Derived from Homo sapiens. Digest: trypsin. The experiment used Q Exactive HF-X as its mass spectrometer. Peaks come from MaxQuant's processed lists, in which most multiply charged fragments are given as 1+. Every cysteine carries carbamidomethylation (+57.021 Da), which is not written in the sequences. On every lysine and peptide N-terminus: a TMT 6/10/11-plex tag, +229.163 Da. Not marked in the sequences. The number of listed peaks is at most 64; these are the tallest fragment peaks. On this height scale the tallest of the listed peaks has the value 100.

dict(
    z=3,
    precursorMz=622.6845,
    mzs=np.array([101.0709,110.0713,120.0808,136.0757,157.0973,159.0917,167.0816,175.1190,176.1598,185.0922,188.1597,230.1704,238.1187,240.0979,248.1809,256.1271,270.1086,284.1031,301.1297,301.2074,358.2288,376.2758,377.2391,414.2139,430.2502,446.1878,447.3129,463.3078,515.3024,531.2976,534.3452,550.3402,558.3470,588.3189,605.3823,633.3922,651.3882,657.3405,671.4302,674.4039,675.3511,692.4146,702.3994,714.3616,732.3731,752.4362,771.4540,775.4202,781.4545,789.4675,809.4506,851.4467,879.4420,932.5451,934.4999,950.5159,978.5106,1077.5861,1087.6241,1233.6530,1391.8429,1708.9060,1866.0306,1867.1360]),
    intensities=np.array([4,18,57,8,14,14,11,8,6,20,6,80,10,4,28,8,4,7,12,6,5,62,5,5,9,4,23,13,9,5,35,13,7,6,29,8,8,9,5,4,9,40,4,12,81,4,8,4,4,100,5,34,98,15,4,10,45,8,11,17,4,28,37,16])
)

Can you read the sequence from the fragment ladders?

The precursor appears at m/z 622.6845 with charge 3+; its neutral mass is 1865.032 Da.

The y-ion series, read from the C-terminus, with a start of 19.018 (water plus a proton):
y1 376.2758: +357.2580 = K(+229.16)
y2 447.3129: +71.0371 = A
y3 534.3452: +87.0323 = S
y4 605.3823: +71.0371 = A
y5 692.4146: +87.0323 = S
y6 789.4675: +97.0529 = P
The gap from the last y ion to the whole peptide (MH+) is 1076.57, which corresponds to residues left unassigned

We read the b series from the N-terminus, starting from a proton (1.007):
b1 301.2074: +300.2001 = A with the terminal +229.16
b2 430.2502: +129.0428 = E
b3 531.2976: +101.0474 = T
b4 588.3189: +57.0213 = G
b5 675.3511: +87.0322 = S
b6 732.3731: +57.0220 = G
b7 879.4420: +147.0689 = F
b8 978.5106: +99.0686 = V
b9 1077.5861: +99.0755 = V

AETGSGFVVPSASAK, calculated mass 1865.030 Da, is the peptide that was matched.

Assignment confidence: high
Peak labels:
| m/z | ion |
|---|---|
| 789.4675 | y6 |
| 879.4420 | b7 |
| 732.3731 | b6 |
| 230.1704 | intact tag |
| 376.2758 | y1 |
| 120.0808 | imm. F |
| 978.5106 | b8 |
| 692.4146 | y5 |
| 1866.0306 | precursor |
| 534.3452 | y3 |
| 851.4467 | a7 |
| 605.3823 | y4 |
| 447.3129 | y2 |
| 185.0922 | internal PS |
| 157.0973 | internal PS-CO |
| 714.3616 | b6-H2O |
| 167.0816 | internal PS-H2O |
| 950.5159 | a8 |
| 238.1187 | internal PSA-H2O |
| 430.2502 | b2 |
| 657.3405 | b5-H2O |
| 675.3511 | b5 |
| 771.4540 | y6-H2O |
| 256.1271 | internal PSA |
| 1077.5861 | b9 |
| 588.3189 | b4 |
| 301.2074 | b1 |
| 531.2976 | b3 |
| 674.4039 | y5-H2O |